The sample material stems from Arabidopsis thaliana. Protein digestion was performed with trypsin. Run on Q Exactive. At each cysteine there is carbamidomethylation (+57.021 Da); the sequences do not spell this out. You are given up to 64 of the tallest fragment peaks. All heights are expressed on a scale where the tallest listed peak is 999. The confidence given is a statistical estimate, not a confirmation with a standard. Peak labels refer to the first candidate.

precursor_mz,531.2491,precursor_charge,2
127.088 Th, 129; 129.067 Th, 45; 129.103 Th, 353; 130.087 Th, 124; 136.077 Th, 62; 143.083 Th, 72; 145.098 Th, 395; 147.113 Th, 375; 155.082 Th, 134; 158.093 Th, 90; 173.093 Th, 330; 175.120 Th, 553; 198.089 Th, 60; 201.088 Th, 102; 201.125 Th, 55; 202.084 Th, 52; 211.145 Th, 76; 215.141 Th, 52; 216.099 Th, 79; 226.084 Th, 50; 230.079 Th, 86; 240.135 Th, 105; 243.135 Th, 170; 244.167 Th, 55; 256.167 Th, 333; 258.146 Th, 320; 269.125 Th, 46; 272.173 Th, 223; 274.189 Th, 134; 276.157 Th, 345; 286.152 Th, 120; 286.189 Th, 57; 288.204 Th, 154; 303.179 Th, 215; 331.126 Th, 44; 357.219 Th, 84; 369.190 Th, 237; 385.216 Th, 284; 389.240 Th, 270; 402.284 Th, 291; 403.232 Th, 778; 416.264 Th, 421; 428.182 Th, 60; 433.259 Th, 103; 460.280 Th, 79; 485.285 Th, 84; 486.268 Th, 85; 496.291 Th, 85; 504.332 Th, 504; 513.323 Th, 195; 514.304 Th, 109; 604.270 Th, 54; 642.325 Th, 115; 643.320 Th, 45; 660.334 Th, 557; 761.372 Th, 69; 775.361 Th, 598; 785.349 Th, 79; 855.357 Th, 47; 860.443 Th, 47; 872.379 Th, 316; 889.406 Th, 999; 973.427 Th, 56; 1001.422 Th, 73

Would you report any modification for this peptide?
No.

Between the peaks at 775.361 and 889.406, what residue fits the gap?
The interval measures 114.045 and matches asparagine (N), residue mass 114.043.

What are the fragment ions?
889.406 -> y7, 775.361 -> y6, 660.334 -> y5, 175.120 -> y1, 416.264 -> y3, 145.098 -> a2, 173.093 -> b2, 872.379 -> y7-NH3, 303.179 -> y2, 155.082 -> b2-H2O, 286.152 -> y2-NH3, 642.325 -> y5-H2O, 158.093 -> y1-NH3, 230.079 -> ND internal, 216.099 -> TN internal, 198.089 -> TN-H2O internal, 973.427 -> y8-NH3, 202.084 -> ND-CO internal, 269.125 -> b3-H2O, 331.126 -> TND internal

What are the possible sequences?
ATNDEDLQR
Estimated confidence: almost certain
Other contenders: nothing close

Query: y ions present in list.
y1, y2, y3, y5, y6 and y7.

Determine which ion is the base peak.
Ion: y7. m/z: 889.406. Corresponds to the last 7 residues (NDEDLQR), charge 1+.